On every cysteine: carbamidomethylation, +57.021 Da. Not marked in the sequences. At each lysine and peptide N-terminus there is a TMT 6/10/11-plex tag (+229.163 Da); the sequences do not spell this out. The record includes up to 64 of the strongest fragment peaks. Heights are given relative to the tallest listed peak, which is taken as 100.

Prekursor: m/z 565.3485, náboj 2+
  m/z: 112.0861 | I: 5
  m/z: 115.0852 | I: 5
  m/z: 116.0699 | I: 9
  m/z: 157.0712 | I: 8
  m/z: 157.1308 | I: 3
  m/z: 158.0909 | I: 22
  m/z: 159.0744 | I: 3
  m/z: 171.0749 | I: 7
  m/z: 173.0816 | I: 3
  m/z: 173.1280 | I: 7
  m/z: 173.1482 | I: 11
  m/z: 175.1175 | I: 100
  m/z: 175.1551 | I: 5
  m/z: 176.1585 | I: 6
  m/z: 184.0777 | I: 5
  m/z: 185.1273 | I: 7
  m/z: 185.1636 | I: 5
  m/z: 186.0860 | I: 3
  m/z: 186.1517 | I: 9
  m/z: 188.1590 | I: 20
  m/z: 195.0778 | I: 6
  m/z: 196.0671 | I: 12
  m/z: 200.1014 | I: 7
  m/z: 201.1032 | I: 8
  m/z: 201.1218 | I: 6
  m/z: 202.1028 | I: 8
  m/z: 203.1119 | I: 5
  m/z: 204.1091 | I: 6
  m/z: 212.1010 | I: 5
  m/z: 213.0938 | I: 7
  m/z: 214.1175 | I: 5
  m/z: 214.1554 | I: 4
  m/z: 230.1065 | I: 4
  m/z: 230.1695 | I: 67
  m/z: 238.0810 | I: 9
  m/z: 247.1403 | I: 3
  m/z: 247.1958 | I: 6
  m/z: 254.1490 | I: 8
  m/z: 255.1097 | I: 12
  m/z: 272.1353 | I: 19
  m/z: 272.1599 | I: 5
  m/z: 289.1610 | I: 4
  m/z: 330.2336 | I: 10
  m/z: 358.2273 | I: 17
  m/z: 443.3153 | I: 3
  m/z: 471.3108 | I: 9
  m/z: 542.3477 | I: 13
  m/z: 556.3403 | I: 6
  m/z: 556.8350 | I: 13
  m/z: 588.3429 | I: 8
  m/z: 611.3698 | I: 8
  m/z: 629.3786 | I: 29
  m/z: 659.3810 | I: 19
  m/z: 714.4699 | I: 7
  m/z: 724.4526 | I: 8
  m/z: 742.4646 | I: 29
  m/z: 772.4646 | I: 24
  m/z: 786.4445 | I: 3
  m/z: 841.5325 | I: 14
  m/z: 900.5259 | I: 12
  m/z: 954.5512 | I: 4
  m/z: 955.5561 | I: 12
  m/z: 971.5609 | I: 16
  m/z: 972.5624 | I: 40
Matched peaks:
ion	m/z
R-NH3 immonium	112.0861
y1-NH3	158.0909
AS internal	159.0744
SL-CO internal	173.1280
y1	175.1175
IA internal	185.1273
SL internal	201.1218
VN internal	214.1175
cleaved tag	230.1695
IAS-H2O internal	254.1490
y2-NH3	272.1353
IAS internal	272.1599
y2	289.1610
a1	330.2336
b1	358.2273
a2	443.3153
b2	471.3108
b3	542.3477
p-H2O++	556.3403
p-NH3++	556.8350
y5	588.3429
b4-H2O	611.3698
b4	629.3786
y6	659.3810
a5	714.4699
b5-H2O	724.4526
b5	742.4646
y7	772.4646
b6	841.5325
Peptide candidates:
#1 QIASLVNR [99%]
Formula: C46[13C]4H89N14[15N]O14
Theoretical neutral mass: 1128.6818 Da
Precursor mass error: +0.6 ppm
Explained intensity: 62%
Protein match: fructose-bisphosphatase (HaLaN_13288, A0A699Z2K5)
Location: 92-99
Precursor neutral mass: 1128.682 Da

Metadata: EVs isolated from culture medium; proteins extracted with an exosome protein kit, reduced with DTT, alkylated with iodoacetamide, trypsin digested, C18 desalted, TMT labelled, HPLC fractionated, LC-MS/MS, MaxQuant. Experimental condition: organism: Haematococcus pluvialis; material: extracellular vesicles from culture medium; treatment: high light (350 µmol/m2/s) and sodium acetate (45 mM) stress; extract: exosome protein extraction kit, tryptic peptides; method: TMT labelling, HPLC fractionation, LC-MS/MS. Protease for the digest: trypsin.